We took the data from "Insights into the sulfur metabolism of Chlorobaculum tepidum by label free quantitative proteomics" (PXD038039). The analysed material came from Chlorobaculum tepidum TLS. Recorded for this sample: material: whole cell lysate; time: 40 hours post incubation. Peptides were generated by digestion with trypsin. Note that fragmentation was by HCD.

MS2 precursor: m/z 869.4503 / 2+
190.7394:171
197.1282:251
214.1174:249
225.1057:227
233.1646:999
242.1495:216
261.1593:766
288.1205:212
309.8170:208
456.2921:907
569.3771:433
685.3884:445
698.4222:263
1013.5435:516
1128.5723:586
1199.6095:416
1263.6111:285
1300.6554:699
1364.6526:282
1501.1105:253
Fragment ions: 456.2921 is y4, 569.3771 is y5, 698.4222 is y6, 1263.6111 is y11, 1364.6526 is y12, 261.1593 is b2, 1013.5435 is y9-CH4SO, 1128.5723 is y10-CH4SO, 1199.6095 is y11-CH4SO, 1300.6554 is y12-CH4SO, 233.1646 is a2, 288.1205 is int TAD
Top hit: IFLTADTM(ox)MELPLAR
Assignment confidence: about even
Other contenders: IFLTADTMM(ox)ELPLAR - less likely
Measured neutral mass: 1736.886 Da